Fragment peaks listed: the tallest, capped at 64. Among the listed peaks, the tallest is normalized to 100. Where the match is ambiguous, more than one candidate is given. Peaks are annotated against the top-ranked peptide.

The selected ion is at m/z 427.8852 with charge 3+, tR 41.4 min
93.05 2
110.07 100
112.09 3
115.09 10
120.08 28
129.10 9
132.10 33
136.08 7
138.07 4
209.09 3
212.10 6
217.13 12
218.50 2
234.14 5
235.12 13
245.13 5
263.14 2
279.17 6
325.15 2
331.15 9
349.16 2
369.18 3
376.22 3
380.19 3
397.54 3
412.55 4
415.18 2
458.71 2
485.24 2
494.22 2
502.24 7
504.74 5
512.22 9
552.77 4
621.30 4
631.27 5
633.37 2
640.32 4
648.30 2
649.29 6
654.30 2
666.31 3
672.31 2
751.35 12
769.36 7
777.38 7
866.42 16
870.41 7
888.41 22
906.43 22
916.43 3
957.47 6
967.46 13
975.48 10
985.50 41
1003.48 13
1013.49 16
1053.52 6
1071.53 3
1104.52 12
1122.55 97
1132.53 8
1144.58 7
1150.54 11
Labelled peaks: y1 +L = 132.10, y2 +F = 279.17, y3 +P = 376.22, y5 +KE = 633.37, y9 = 1144.58, b2 +HP = 235.12, b3 +N = 349.16, b4 +Y = 512.22, b5 +H = 649.29, b5(2+) = 325.15, b6 +K = 777.38, b7 +E = 906.43, b8 +P = 1003.48, b8(2+) = 502.24, b9 +F = 1150.54, b3-H2O = 331.15, b4-H2O = 494.22, b5-H2O = 631.27, b6-H2O(2+) = 380.19, b7-H2O = 888.41, b9-H2O = 1132.53, a8 = 975.48, a9 = 1122.55, int PN = 212.10, int PF-CO = 217.13, int PF = 245.13, int NYH = 415.18, int PNYHK = 640.32, int PNYHKE = 769.36, imm H = 110.07, imm F = 120.08, imm Y = 136.08
Potential peptides:
1. HPNYHKEPFL, very strong, 99%
Mods: none
Molecular formula: C61H84N16O15
Calculated monoisotopic mass: 1280.6302 Da
Mass error: +2.8 ppm
Backbone bonds with an ion: 9 of 9
Order not shown by the fragments: none

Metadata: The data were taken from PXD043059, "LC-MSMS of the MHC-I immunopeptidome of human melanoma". Source organism: Homo sapiens. Experimental condition: extract: MHC class I immunoprecipitated peptides. Digestion protocol: none (no protease). The instrument used was orbitrap.